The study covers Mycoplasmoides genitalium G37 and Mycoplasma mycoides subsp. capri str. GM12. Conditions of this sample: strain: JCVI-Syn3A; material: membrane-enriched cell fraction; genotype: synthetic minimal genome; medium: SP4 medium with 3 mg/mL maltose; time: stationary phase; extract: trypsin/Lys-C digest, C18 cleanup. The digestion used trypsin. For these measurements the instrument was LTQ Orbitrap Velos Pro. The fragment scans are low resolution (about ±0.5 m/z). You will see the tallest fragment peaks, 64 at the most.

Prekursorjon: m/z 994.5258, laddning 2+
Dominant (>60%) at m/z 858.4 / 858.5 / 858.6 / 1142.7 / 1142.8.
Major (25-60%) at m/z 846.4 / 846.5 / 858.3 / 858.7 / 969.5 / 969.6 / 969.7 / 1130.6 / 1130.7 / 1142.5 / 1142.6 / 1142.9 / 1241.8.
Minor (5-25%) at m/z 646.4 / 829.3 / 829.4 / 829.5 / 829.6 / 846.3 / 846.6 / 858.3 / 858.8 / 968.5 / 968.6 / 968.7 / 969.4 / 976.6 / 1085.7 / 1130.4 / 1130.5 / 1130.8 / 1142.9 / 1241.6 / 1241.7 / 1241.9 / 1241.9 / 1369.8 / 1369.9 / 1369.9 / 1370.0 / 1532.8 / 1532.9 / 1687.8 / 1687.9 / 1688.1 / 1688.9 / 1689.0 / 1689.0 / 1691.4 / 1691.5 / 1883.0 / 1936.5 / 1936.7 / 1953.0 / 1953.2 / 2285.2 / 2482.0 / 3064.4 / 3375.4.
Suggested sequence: NLDLYQVGVQPDGTVITR [highly likely]
Calculated mass: 1987.0375 Da
Intensity explained: 26%
Bond coverage: 7 of 17
Observed mass: 1987.037 Da
Peak labels: y6 646.4, y8 858.5, y10 1085.7, y11 1142.7, y12 1241.8, y13 1369.9, y14 1532.9, b7 846.4, b10 1130.6, y9-H2O 968.6, y9-NH3 969.6, b7-NH3 829.4